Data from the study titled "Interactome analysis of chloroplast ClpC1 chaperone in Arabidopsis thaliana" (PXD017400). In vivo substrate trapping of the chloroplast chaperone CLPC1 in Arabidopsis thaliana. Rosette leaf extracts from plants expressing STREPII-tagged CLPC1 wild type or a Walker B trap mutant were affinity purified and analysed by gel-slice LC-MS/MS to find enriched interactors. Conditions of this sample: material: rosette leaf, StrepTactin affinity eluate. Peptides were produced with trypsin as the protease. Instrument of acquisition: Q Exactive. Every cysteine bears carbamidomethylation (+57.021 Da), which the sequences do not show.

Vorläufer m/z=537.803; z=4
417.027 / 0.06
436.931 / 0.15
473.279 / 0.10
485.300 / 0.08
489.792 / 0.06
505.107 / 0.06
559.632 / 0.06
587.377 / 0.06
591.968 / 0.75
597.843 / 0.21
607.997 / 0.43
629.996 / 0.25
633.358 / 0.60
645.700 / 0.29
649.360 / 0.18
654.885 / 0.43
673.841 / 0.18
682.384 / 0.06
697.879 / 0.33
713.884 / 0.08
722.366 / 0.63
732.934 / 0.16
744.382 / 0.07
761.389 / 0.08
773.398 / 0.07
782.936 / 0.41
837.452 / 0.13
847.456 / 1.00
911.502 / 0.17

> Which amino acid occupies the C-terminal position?
R = arginine.

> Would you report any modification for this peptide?
No, none.

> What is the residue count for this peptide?
Residues: 19.

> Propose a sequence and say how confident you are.
  NVIKEGLEASERVHIAQVR (confident, 99%)

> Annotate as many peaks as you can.
y(4) (473.279), y(8)²⁺ (489.792), y(10)²⁺ (597.843), y(11)²⁺ (633.358), y(12)²⁺ (697.879), y(14)²⁺ (782.936), y(15)²⁺ (847.456), y(16)²⁺ (911.502), y(16)³⁺ (607.997), y(17)³⁺ (645.700), b(14)-NH3²⁺ (773.398)

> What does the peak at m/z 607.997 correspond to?
The annotation at m/z 607.997 is y(16)³⁺, which stands for the last 16 residues (KEGLEASERVHIAQVR), charge 3+.